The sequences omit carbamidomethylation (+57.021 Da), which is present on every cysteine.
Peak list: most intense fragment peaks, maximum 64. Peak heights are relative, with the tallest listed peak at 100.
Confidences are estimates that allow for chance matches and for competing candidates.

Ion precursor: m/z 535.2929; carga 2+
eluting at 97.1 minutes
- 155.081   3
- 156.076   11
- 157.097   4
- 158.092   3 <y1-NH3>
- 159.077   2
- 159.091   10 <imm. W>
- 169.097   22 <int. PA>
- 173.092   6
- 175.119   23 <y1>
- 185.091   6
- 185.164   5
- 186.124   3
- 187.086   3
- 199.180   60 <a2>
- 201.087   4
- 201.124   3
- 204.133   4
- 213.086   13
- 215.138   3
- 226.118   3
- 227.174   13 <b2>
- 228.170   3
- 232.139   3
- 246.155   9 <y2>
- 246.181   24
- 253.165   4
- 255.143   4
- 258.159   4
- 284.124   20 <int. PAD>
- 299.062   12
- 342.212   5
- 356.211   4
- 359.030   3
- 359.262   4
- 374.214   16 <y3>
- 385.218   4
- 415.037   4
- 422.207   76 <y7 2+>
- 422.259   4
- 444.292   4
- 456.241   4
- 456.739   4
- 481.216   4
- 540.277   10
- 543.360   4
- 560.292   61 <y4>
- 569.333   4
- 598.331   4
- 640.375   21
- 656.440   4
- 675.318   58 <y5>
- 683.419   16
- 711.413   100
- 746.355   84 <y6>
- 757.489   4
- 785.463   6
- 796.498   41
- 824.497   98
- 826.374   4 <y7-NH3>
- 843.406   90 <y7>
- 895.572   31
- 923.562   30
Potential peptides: {"LLPADWQAR": "99%"}
Formula: C49H76N14O13; Calculated mass: 1068.5716 Da; Precursor mass error: -0.4 ppm; Explained intensity: 50%; Bonds covered: 7 of 8; Source protein: Sulfate-binding protein (sbp, Q9I6K7)
Likely interfering peptide: IRDAIAALVK/2 at m/z 535.34, with y2 246.181, y3 359.262, b3 385.218, b6 640.375, b7 711.413, b8 824.497, b9 923.562

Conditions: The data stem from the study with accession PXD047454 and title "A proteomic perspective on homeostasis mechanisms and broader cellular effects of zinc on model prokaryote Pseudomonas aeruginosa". The sample was sourced from Pseudomonas aeruginosa PAO1. Sample details: material: cells; medium: M9 minimal medium; time: 16 h (mid-log phase). Peptides were produced with trypsin as the protease. Data were collected on Q Exactive.